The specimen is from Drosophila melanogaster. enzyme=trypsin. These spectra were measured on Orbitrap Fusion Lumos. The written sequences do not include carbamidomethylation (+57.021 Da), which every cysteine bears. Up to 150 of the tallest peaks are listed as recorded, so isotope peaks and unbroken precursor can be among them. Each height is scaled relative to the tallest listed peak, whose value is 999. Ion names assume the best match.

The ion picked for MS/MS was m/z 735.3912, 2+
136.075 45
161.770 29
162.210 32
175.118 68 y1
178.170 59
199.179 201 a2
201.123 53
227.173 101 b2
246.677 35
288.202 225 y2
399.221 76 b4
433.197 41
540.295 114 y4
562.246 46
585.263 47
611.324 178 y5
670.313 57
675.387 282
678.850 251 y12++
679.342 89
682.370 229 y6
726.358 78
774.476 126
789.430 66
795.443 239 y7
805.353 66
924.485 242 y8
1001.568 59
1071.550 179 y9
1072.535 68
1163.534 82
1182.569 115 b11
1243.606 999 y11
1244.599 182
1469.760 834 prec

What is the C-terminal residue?
R (arginine).

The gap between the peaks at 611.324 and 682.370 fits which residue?
Delta = 71.046; match: alanine (A) (residue mass 71.037).

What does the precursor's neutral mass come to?
Taking the proton mass 1.00728 off the m/z and then multiplying by 2 gives 1468.768 Da.

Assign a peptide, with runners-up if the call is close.
LLGDFELAAHDLR
Reliability: 99%

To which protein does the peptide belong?
Hsc70-interacting protein 2 (HIP-R, Q86DS1), residues 206 to 218.

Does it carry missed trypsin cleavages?
None present.